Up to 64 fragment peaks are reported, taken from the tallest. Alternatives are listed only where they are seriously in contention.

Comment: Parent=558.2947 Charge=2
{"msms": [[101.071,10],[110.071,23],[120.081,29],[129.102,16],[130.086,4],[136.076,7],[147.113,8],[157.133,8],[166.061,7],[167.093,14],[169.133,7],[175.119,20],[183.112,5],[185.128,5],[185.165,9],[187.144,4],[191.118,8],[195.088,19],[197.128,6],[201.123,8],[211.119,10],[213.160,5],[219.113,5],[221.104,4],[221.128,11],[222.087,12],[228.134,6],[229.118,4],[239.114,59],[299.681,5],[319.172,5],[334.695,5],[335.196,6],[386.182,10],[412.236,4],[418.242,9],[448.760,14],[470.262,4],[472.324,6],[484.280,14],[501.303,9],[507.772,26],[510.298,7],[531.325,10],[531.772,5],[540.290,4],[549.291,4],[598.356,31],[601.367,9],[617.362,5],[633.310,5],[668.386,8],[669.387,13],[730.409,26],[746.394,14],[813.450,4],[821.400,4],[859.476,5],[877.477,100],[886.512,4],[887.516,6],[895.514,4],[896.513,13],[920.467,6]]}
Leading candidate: THFEELALR, 99%
Modifications: none
Elemental formula: C50H78N14O15
Monoisotopic mass: 1114.5771 Da
Share of listed intensity explained: 46%
Bonds covered: 6 of 8
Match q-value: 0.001
Observed mass: 1114.575 Da
Peptide ends: one end was not made by the enzyme
Order not shown by the fragments: L6-L8
Peak identities: 110.071 is imm. H; 120.081 is imm. F; 157.133 is internal LA-CO; 175.119 is y1; 185.128 is internal LA; 211.119 is a2; 221.104 is b2-H2O; 239.114 is b2; 386.182 is b3; 472.324 is y4; 507.772 is y8^2; 549.291 is precursor-H2O^2; 601.367 is y5; 730.409 is y6; 877.477 is y7

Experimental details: Proteins were subjected to digestion with trypsin. Precursors were fragmented using HCD; instrument: Orbitrap Exploris 480.